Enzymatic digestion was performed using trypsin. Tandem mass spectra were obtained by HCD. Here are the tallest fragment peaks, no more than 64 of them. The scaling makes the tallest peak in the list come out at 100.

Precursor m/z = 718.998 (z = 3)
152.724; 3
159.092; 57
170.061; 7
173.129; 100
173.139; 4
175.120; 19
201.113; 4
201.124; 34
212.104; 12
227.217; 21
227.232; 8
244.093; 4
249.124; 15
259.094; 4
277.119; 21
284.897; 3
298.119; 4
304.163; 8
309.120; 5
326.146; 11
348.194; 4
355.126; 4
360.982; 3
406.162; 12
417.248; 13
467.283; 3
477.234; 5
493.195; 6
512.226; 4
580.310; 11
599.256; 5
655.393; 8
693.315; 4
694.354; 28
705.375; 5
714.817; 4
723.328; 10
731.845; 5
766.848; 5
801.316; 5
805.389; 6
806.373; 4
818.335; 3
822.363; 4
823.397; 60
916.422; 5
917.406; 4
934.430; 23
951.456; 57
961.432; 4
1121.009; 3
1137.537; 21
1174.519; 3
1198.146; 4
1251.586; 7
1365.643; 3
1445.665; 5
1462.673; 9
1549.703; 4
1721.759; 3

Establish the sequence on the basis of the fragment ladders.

Neutral mass 2153.972 Da (precursor m/z 718.998, 3+).

y ions read from the C-terminal end; the starting point is water plus a proton (19.018):
y1 175.120: +156.102 = R
y2 304.163: +129.043 = E
y3 417.248: +113.085 = L/I
y4 580.310: +163.062 = Y
y5 694.354: +114.044 = N
y6 823.397: +129.043 = E
y7 951.456: +128.059 = Q
y8 1137.537: +186.081 = W
y9 1251.586: +114.049 = N
y11 1462.673: +211.087 = maybe N + P; order not shown
y12 1549.703: +87.030 = S
Subtract the last y ion from the whole peptide (MH+): 605.28 = an unresolved gap

Beginning at a proton (1.007), read the b ions from the N-terminus:
b2 201.124: +200.117 = maybe L/I + S, or T + V; order not shown
b3 348.194: +147.070 = F
b4 477.234: +129.040 = E
b6 693.315: +216.081 = maybe C + L/I, or D + T, or E + S; order not shown

Given the precursor mass, the b ion at 477.234 and the y ion at 1549.703 break bonds that are 129.05 apart: E

Reading, N- to C-terminus: [gap 200.117]FEES[gap 211.087]NWQENYLER (unresolved stretches are given as masses). I and L are not distinguished.

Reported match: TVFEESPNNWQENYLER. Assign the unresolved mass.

200.117: TV, 200.116 by calculation
211.087: PN, 211.096 by calculation
Peptide mass: 2153.965 Da (calculated).

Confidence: 99%
Peak annotations: {"Imm-W": 159.092, "a2": 173.129, "y1": 175.120, "b2": 201.124, "int(PN)": 212.104, "int(EN)": 244.093, "int(FE-28)": 249.124, "int(EE)": 259.094, "int(FE)": 277.119, "y2": 304.163, "int(PNN)": 326.146, "b3": 348.194, "int(FEE)": 406.162, "y3": 417.248, "b4": 477.234, "int(FEES)": 493.195, "int(PNNW)": 512.226, "y4": 580.310, "b6": 693.315, "y5": 694.354, "y11-17^2": 723.328, "y11^2": 731.845, "y12-17^2": 766.848, "y6-18": 805.389, "y6-17": 806.373, "y6": 823.397, "y7-17": 934.430, "y7": 951.456, "y8": 1137.537, "y9": 1251.586, "y11-17": 1445.665, "y11": 1462.673, "y12": 1549.703}